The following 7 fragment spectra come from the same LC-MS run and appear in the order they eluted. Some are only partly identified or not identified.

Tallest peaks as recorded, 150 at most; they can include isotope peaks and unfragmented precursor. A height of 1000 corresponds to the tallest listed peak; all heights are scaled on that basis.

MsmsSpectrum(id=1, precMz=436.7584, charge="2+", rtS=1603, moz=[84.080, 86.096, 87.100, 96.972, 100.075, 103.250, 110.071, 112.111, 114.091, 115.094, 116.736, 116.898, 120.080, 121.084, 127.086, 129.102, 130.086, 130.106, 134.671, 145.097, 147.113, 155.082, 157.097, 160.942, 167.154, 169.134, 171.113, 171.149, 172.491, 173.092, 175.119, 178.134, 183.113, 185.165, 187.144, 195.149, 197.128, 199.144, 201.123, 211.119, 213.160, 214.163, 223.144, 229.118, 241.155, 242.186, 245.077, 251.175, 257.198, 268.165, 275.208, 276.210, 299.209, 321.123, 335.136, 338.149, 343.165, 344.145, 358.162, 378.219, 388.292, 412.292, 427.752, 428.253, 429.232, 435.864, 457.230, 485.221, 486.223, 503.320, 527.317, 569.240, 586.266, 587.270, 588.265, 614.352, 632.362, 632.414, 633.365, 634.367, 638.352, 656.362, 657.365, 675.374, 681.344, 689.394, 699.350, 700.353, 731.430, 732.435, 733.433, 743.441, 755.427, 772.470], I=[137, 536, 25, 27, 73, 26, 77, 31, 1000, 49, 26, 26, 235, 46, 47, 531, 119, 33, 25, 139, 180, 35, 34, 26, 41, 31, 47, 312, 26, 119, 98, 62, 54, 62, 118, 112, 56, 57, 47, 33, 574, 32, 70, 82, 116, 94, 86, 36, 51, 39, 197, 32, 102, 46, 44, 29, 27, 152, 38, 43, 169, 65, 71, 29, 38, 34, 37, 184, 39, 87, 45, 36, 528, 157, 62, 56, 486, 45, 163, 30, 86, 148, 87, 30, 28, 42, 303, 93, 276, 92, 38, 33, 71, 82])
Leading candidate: unknown

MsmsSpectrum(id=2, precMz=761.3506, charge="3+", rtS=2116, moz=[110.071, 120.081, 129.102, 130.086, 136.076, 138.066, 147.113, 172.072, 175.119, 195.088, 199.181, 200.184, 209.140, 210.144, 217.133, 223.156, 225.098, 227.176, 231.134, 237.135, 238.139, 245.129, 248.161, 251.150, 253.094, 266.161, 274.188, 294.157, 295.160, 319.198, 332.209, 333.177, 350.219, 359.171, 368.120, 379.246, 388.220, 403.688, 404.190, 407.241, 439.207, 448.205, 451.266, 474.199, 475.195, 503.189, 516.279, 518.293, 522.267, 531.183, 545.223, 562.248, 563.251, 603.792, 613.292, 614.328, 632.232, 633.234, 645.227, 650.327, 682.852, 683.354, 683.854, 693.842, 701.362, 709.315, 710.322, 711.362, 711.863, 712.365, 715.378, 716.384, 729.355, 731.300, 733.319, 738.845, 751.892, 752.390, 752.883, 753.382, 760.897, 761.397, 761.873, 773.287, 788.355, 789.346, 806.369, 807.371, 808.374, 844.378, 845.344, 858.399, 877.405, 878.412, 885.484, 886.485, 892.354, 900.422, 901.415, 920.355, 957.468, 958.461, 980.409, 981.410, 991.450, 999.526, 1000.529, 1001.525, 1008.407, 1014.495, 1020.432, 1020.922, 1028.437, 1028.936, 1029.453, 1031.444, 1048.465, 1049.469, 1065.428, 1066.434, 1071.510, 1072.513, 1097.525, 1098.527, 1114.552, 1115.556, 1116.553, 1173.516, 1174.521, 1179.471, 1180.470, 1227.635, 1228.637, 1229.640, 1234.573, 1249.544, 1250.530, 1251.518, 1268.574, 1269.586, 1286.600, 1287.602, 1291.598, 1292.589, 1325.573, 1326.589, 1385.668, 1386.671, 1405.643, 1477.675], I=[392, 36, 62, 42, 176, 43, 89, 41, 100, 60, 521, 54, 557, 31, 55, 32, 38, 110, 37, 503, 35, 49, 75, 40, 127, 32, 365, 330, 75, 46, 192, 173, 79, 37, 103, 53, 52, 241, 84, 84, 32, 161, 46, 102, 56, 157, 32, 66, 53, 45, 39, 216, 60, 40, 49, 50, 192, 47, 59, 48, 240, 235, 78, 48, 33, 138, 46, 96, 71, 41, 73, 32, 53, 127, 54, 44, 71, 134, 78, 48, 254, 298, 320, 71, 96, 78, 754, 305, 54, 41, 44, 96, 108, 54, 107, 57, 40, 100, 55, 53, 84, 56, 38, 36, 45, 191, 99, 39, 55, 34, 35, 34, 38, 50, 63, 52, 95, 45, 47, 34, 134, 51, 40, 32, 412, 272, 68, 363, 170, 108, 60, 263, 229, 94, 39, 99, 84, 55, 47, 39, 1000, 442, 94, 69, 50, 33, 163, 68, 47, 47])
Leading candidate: none found
Some peaks fit a peptide that may have been co-isolated: VGHLDNGLTYYIR, 2+, precursor 760.89. Ions: 175.12 -> y(1) | 294.16 -> b(3) | 407.24 -> b(4) | 451.27 -> y(3) | 522.27 -> b(5) | 614.33 -> y(4) | 715.38 -> y(5) | 885.48 -> y(7) | 999.53 -> y(8) | 1114.55 -> y(9) | 1227.64 -> y(10)

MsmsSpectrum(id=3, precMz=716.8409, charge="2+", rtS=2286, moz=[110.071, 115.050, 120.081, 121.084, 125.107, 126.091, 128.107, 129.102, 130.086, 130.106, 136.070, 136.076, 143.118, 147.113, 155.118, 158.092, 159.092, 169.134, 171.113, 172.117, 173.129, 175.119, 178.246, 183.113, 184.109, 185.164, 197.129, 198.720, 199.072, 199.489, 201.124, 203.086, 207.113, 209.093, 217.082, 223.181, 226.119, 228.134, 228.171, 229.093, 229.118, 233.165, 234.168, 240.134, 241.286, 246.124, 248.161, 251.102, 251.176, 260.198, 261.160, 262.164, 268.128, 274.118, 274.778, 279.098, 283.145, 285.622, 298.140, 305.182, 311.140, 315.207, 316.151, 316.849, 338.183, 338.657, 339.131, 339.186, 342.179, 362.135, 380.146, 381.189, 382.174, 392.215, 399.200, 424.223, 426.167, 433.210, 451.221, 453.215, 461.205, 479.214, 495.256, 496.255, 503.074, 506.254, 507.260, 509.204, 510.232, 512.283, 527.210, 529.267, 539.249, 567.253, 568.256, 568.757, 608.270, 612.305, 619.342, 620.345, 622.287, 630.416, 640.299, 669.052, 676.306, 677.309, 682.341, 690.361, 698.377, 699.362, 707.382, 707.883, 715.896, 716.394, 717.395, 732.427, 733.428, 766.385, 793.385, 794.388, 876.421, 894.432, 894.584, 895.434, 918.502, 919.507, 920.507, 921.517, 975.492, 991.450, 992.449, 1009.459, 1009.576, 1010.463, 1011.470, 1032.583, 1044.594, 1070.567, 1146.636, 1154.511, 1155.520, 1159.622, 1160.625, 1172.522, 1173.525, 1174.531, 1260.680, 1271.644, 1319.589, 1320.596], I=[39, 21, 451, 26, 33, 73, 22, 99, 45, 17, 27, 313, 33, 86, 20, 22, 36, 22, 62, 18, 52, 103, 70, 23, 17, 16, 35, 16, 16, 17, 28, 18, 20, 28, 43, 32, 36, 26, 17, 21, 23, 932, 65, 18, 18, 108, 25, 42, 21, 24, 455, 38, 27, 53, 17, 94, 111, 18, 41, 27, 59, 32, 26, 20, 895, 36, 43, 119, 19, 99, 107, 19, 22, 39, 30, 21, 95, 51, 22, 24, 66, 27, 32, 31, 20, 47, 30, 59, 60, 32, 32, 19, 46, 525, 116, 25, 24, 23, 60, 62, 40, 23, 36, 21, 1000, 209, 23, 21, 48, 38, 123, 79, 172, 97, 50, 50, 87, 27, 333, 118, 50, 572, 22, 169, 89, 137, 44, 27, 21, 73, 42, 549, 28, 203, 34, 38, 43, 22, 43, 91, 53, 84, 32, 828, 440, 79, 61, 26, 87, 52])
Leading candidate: no peptide assigned

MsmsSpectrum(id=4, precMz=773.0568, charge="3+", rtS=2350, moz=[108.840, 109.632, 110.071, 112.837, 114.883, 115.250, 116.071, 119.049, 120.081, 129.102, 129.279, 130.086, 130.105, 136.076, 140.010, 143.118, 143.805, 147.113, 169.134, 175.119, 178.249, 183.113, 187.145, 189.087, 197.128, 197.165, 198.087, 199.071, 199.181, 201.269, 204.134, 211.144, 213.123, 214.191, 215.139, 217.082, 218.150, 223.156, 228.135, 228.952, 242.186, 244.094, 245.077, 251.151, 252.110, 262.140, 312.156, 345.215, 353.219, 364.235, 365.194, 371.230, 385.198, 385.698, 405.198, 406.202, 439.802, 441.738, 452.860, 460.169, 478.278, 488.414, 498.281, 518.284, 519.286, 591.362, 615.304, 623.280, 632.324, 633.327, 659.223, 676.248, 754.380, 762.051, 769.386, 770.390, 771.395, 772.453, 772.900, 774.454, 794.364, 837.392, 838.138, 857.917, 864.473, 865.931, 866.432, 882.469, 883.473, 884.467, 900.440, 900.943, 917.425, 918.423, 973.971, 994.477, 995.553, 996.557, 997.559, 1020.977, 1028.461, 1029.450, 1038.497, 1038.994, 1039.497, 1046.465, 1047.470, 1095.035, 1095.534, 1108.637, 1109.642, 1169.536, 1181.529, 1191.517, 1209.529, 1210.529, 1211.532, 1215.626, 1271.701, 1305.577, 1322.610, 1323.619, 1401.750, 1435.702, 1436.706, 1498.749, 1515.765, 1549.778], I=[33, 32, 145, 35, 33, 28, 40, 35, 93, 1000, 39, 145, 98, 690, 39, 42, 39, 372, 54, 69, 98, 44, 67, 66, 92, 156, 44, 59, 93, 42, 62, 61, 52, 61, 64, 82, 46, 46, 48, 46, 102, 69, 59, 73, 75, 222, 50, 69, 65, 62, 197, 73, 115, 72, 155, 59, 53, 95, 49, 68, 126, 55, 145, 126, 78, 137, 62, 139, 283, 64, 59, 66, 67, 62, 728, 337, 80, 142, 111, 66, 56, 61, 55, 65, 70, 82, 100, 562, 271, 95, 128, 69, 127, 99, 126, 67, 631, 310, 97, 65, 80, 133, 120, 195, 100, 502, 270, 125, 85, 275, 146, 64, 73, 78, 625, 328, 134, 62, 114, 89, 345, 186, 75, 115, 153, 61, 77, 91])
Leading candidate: no peptide assigned

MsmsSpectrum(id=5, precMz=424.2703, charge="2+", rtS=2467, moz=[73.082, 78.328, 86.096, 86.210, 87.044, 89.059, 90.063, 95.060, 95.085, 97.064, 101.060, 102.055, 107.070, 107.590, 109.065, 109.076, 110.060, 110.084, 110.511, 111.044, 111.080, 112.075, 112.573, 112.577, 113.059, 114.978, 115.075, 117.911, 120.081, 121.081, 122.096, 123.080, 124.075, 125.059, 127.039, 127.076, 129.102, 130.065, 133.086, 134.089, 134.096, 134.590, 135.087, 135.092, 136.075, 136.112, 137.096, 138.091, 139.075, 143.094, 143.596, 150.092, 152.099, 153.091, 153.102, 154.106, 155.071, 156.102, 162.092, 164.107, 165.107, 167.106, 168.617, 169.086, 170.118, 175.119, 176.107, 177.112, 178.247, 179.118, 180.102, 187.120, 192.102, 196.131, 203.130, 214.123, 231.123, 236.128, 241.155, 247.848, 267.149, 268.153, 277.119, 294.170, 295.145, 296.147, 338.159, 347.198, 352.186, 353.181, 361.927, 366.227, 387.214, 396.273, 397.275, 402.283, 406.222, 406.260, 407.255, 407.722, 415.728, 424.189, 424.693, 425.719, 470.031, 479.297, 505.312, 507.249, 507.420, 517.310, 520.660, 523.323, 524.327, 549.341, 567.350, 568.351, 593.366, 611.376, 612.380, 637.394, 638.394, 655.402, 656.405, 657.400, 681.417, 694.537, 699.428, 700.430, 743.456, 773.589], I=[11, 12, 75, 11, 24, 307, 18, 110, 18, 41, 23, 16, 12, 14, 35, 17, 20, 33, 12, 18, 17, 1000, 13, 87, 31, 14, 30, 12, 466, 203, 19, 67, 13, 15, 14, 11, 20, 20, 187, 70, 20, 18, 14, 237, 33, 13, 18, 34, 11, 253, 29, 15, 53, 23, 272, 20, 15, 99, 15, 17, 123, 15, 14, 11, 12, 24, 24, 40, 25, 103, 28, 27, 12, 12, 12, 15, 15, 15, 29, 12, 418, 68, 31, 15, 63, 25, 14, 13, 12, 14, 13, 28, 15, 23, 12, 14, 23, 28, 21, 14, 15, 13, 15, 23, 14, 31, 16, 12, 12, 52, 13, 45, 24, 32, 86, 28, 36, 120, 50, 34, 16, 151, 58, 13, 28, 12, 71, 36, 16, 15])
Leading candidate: none found

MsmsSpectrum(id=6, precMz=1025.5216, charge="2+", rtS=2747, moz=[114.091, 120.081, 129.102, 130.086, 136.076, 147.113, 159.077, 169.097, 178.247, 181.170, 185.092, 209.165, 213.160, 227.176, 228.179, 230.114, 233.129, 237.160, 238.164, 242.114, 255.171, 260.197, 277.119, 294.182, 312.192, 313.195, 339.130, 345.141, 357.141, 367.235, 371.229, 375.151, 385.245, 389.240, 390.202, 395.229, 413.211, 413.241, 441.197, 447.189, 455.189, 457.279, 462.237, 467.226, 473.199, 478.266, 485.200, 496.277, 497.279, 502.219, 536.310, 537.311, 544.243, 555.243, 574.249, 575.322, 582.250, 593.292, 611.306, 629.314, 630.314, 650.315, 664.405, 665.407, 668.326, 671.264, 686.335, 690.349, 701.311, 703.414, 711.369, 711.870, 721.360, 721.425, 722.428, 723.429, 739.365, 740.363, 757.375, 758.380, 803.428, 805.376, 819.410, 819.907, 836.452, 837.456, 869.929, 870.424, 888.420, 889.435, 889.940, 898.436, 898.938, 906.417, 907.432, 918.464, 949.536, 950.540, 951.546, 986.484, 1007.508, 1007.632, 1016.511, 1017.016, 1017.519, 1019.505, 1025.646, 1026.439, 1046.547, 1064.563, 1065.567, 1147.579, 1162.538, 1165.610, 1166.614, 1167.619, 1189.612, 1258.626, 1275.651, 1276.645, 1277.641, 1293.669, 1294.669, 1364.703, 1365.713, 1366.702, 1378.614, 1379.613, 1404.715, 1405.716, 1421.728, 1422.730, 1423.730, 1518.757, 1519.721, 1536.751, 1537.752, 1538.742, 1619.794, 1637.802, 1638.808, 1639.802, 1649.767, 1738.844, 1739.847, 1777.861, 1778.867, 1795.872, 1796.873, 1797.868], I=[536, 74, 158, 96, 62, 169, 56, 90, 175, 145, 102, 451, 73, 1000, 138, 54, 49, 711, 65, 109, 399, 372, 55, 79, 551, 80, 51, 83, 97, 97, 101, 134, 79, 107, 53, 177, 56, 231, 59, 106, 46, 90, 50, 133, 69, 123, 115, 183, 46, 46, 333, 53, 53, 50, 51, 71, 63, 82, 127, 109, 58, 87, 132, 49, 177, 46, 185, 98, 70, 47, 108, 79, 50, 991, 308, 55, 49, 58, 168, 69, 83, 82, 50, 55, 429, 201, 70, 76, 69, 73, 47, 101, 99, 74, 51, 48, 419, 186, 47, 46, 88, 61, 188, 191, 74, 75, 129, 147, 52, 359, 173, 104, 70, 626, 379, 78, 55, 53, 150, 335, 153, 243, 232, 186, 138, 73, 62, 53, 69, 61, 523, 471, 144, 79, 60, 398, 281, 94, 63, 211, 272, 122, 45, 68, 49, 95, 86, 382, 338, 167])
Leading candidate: not identified

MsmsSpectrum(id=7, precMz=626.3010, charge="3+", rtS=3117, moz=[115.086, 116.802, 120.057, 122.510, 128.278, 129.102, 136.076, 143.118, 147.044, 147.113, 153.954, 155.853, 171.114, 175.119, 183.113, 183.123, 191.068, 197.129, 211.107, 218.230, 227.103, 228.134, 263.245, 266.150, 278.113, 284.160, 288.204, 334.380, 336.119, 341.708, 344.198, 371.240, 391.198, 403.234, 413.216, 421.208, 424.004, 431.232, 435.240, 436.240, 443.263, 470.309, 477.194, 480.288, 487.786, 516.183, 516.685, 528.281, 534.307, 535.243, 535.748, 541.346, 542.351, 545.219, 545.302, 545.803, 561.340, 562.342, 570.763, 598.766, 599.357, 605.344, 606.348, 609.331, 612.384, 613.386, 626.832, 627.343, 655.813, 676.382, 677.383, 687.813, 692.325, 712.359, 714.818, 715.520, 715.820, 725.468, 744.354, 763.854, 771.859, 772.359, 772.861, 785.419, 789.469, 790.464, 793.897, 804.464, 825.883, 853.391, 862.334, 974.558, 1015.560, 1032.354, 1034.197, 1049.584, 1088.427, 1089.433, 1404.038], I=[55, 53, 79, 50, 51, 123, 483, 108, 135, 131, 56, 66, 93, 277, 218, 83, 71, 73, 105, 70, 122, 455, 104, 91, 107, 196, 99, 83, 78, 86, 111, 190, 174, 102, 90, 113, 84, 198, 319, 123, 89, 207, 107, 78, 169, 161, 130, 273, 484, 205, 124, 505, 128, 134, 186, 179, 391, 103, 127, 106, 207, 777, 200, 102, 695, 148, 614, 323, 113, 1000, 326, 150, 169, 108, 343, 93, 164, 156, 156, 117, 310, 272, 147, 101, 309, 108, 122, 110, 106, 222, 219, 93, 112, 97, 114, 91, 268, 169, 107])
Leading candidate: none found

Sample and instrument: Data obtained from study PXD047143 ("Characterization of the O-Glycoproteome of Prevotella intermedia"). This one is from Prevotella intermedia ATCC 25611 = DSM 20706. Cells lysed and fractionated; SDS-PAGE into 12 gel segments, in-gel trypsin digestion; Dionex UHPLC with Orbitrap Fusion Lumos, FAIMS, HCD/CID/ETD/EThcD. Sample conditions: strain: ATCC 25611. Cleavage enzyme: trypsin. Mass spectrometer used: Orbitrap Fusion Lumos.